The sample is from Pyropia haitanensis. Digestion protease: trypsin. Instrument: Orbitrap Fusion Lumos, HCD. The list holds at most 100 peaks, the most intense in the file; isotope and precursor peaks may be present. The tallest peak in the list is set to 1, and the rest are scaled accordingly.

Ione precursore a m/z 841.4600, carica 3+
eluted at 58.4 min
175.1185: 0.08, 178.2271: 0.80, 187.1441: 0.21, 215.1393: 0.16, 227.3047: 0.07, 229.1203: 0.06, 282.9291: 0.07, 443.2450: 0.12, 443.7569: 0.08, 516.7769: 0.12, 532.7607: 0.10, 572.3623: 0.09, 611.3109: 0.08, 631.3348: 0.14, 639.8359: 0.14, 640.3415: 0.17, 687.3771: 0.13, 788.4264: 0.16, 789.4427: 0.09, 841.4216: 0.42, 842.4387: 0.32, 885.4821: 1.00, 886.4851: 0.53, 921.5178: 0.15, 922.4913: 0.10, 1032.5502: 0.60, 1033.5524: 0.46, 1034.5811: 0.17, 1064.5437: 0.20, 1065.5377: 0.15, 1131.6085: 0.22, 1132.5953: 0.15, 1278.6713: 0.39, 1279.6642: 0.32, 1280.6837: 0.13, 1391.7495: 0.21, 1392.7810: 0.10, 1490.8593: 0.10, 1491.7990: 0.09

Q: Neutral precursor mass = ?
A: From (m/z − 1.00728) × 3 we get 2521.358 Da.

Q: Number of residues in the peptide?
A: 23 residues long.

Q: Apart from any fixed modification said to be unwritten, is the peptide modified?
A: None to report.

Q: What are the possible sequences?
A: TLTAVHQGLLEDLVFPTDIVGQR
Assignment confidence: 0.99

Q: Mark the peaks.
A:
* 175.1185 = y1
* 187.1441 = a2
* 215.1393 = b2
* 229.1203 = DL internal
* 443.2450 = y8(2+)
* 516.7769 = y9(2+)
* 572.3623 = y5
* 631.3348 = b12-17(2+)
* 639.8359 = b12(2+)
* 640.3415 = b12(2+) isotope
* 687.3771 = y6
* 788.4264 = y7
* 885.4821 = y8
* 886.4851 = y8 isotope
* 921.5178 = b9
* 1032.5502 = y9
* 1033.5524 = y9 isotope
* 1034.5811 = b10
* 1131.6085 = y10
* 1278.6713 = b12
* 1279.6642 = b12 isotope
* 1391.7495 = b13

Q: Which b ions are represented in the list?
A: b2, b9, b10, b12 and b13.

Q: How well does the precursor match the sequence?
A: We calculate m/z 841.4586, so the error is +1.6 ppm.